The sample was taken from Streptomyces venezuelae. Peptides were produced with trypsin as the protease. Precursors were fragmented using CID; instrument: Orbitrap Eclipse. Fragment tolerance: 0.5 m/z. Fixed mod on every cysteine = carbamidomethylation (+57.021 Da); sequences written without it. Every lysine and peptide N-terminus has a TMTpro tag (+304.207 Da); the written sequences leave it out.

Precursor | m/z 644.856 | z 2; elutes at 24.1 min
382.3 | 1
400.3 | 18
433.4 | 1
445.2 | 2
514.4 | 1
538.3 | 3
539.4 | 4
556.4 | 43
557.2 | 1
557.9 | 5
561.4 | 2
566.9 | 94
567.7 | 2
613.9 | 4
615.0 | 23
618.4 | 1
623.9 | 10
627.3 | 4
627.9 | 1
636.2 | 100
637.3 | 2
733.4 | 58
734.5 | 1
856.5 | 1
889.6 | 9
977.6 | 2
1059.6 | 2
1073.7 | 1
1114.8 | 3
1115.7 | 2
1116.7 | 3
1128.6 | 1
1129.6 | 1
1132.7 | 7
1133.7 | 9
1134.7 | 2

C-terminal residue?
R, that is, arginine.

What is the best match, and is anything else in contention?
{"GAGAGDRPAGR": "very high"}

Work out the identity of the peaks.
[(400.3, "y4"), (556.4, "y5"), (618.4, "b5"), (733.4, "b6"), (889.6, "b7"), (1114.8, "b10"), (557.9, "b10^2+"), (538.3, "y5-H2O"), (539.4, "y5-NH3"), (636.2, "parent-H2O^2+"), (557.2, "y5 isotope"), (734.5, "b6 isotope"), (1115.7, "b10 isotope")]

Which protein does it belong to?
Small ribosomal subunit protein uS3 (rpsC, A0A5P2A8I4), residues 228 to 238.

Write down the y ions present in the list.
y4 and y5.